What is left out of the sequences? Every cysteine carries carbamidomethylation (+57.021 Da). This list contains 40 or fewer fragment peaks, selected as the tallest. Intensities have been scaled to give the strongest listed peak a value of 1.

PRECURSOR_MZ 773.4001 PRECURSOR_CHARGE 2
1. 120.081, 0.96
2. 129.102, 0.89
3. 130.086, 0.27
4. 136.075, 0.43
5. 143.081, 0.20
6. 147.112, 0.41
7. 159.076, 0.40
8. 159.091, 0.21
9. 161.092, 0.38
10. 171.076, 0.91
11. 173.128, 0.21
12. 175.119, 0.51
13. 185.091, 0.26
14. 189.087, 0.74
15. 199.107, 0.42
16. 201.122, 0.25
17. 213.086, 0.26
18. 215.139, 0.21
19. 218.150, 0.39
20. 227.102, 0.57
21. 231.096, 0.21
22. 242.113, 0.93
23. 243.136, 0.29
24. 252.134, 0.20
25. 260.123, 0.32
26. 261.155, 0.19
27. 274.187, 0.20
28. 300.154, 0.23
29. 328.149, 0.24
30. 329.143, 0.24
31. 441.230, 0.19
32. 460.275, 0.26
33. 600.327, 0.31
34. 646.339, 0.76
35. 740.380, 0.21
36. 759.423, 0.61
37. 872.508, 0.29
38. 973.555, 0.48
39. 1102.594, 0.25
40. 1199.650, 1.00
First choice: TSASPETLLGEIEAK, confident
Modifications: none
Elemental formula: C66H112N16O26
Monoisotopic mass: 1544.7934 Da
Error: -5.0 ppm
Matched intensity: 80%
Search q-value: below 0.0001
Measured neutral mass: 1544.786 Da
Assigned peaks: 129.10 = y1-H2O; 130.09 = y1-NH3; 147.11 = y1; 159.08 = internal SA; 161.09 = a2; 171.08 = b2-H2O; 185.09 = internal SP; 189.09 = b2; 199.11 = internal PE-CO; 201.12 = y2-NH3; 213.09 = internal ET-H2O; 215.14 = internal TL; 218.15 = y2; 227.10 = internal PE; 231.10 = internal ET; 242.11 = b3-H2O; 243.14 = internal EI; 260.12 = b3; 300.15 = internal LGE; 328.15 = internal PET; 329.14 = b4-H2O; 441.23 = internal PETL; 460.28 = y4; 600.33 = y11 2+; 646.34 = y6; 759.42 = y7; 872.51 = y8; 973.56 = y9; 1102.59 = y10; 1199.65 = y11

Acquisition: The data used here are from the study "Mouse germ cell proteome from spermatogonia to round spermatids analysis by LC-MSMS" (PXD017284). Taxon: Mus musculus. The sample: material: male germ cells; fraction: fraction 1. Proteins were proteolysed with trypsin. The measurements used Q Exactive HF as the mass spectrometer and HCD for fragmentation.